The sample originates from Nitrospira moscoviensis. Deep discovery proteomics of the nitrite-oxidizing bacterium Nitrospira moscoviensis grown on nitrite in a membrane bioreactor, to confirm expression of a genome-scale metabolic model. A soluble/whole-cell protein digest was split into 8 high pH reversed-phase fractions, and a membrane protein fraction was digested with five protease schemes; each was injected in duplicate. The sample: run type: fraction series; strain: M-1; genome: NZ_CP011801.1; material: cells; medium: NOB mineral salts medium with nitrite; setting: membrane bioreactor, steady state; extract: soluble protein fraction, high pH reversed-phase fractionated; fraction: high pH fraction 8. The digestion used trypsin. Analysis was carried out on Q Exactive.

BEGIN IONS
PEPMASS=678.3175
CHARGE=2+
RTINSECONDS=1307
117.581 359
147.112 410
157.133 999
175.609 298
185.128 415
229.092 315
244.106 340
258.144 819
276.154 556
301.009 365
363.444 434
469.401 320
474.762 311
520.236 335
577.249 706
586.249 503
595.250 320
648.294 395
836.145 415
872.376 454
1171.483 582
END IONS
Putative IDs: {"LAGGGGASHAWDEK": "90%"}
PTMs: none
Elemental formula: C58H86N18O20
Calculated mass: 1354.6266 Da
Bonds covered: 5 of 13
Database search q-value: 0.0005
Precursor neutral mass: 1354.620 Da
Residues whose order the peaks leave open: L1-A2, G3-A7, S8-H9, A10-D12
What each peak is: 147.112: y1, 157.133: a2, 185.128: b2, 229.092: GGGG internal, 258.144: y2-H2O, 276.154: y2, 520.236: y10-H2O++, 577.249: y12-H2O++, 586.249: y12++, 648.294: y5, 872.376: y7